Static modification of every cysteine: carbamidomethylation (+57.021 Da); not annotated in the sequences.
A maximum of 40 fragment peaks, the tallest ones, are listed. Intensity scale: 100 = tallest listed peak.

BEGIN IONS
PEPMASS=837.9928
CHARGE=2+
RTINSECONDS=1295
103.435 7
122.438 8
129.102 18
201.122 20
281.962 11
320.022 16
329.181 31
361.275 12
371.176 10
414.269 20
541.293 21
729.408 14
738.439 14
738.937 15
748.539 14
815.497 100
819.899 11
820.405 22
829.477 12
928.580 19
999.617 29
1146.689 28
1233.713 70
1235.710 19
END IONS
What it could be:
- VTAGISFAIPSDKIKK, 90%
Monoisotopic mass: 1673.9716 Da; Precursor error: -0.3 ppm; Share of listed intensity explained: 64%; Bonds covered: 7 of 15; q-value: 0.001; From protein: Serine protease HTRA1 (HTRA1, Q92743); Protein's organism: Homo sapiens
Matched peaks:
129.102: y1-H2O
201.122: b2
329.181: b4
541.293: int PSDKI
815.497: y7
829.477: p-NH3++
928.580: y8
999.617: y9
1146.689: y10
1233.713: y11

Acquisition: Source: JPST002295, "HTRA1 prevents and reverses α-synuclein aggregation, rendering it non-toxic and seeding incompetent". The sample originates from Homo sapiens. The study asks whether the serine protease HTRA1 prevents and reverses α-synuclein aggregation. Recombinant α-synuclein monomer or preformed fibrils were digested with HTRA1, with or without pre-treatment by inactive HTRA1 variants, and the cleavage products were mapped by LC-MS/MS to locate the cleavage sites. Protein digestion was performed with trypsin. What were the spectra measured on? Orbitrap Fusion Lumos.